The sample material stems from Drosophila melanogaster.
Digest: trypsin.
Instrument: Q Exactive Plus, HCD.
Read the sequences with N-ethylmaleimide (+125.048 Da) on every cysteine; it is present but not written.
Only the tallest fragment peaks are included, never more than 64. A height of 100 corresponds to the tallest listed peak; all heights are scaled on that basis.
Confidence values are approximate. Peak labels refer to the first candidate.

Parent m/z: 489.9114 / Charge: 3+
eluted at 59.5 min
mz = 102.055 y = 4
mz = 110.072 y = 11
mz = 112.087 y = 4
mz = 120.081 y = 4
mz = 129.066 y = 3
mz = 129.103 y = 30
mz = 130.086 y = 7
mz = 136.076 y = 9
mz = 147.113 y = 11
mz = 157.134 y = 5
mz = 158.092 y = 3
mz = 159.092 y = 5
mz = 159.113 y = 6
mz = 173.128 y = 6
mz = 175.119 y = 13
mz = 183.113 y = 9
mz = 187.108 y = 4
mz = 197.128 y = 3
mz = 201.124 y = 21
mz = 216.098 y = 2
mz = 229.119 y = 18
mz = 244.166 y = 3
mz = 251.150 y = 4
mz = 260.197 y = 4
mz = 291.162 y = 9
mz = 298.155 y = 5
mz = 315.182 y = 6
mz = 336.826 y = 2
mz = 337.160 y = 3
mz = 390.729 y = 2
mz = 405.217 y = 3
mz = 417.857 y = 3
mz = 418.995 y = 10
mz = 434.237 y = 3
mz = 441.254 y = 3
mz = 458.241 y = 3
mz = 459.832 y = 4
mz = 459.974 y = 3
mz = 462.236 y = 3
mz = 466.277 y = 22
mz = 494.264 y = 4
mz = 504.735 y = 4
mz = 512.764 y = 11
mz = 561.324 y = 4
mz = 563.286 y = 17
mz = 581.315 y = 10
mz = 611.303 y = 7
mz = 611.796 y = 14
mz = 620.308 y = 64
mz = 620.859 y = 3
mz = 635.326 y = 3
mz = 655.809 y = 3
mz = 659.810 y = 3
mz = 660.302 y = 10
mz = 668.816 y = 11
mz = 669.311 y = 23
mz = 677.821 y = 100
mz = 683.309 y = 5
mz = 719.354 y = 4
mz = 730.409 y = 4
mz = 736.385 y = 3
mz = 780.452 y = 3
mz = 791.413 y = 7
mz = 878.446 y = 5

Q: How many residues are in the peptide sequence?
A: Residue count: 12.

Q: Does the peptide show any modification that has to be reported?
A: Yes. What should be reported: deamidation on N2.

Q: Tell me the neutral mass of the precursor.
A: 1466.712 Da, calculated as (m/z − 1.00728) × 3.

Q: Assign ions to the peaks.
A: 175.119: y1 | 581.315: y4 | 291.162: y4 2+ | 405.217: y6 2+ | 462.236: y7 2+ | 512.764: y8 2+ | 563.286: y9 2+ | 620.308: y10 2+ | 677.821: y11 2+ | 229.119: b2 | 158.092: y1-NH3 | 791.413: y6-H2O | 611.303: y10-H2O 2+ | 611.796: y10-NH3 2+ | 668.816: y11-H2O 2+ | 669.311: y11-NH3 2+ | 201.124: a2 | 216.098: internal-NT | 112.087: immonium R-NH3 | 136.076: immonium Y

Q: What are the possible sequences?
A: IN(+0.98)NTTNLDYSRR (0.99)

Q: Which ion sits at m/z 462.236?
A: m/z: 462.236 | Ion: y7 2+ | Description: the last 7 residues (NLDYSRR), charge 2+

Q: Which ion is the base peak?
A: m/z 677.821 is assigned as y11 2+, that is, the last 11 residues (NNTTNLDYSRR), charge 2+.

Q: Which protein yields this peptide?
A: Protein argonaute-2 (AGO2, Q9VUQ5), residues 617 to 628; the same sequence is also encoded elsewhere (other genes: 1).